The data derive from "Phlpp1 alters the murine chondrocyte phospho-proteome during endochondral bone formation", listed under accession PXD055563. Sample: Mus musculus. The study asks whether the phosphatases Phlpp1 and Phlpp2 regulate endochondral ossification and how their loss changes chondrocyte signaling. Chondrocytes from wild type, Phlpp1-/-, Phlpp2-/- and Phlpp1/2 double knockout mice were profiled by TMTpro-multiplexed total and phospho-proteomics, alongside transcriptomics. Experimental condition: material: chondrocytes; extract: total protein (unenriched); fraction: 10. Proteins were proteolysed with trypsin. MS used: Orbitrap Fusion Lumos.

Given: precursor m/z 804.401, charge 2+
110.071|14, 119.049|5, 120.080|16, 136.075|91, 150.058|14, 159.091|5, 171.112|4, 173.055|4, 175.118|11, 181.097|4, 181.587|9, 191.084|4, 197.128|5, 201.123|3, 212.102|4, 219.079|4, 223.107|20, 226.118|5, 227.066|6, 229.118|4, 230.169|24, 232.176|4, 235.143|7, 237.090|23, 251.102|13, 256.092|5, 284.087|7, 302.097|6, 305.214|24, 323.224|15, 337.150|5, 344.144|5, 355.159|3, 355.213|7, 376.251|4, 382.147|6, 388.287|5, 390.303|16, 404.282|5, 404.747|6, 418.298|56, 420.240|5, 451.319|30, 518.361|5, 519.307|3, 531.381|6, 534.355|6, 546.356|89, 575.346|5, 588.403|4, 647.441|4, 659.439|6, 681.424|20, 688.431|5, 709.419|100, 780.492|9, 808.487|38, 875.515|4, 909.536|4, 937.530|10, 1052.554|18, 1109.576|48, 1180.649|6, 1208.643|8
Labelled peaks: y1+ +M 150.06 | y2+ +S 237.09 | b1+ +(tmtpro)-L 418.30 | b2+ +Q 546.36 | b3+ +Y 709.42 | b4+ +V 808.49 | b5+ +E 937.53 | b6+ +D 1052.55 | b7+ +G 1109.58 | b8+ +V 1208.64 | y2-H2O+ 219.08 | a1+ 390.30 | a2+ 518.36 | a3+ 681.42 | a4+ 780.49 | a5+ 909.54 | a8+ 1180.65 | int. DG 173.06 | int. VE-CO 201.12 | int. YS-CO 223.11 | int. VE 229.12 | int. YS 251.10 | int. EDG-H2O 284.09 | int. EDG 302.10 | int. VED 344.14 | immonium Y 136.08 | intact tag 305.21
Assignment: (tmtpro)-LQYVEDGVYSM
Certainty: 99%
Lower-ranked matches: n/a
Mods: a TMTpro tag on the N-terminus; Molecular formula: C66[13C]7H111N13[15N]2O23S; Monoisotopic mass: 1606.7874 Da; Matched intensity: 71%; Protein match: Cytoskeleton-associated protein 4 (Ckap4, Q8BMK4); Residues: 393-403; Organism: Mus musculus; Residues whose order the peaks leave open: none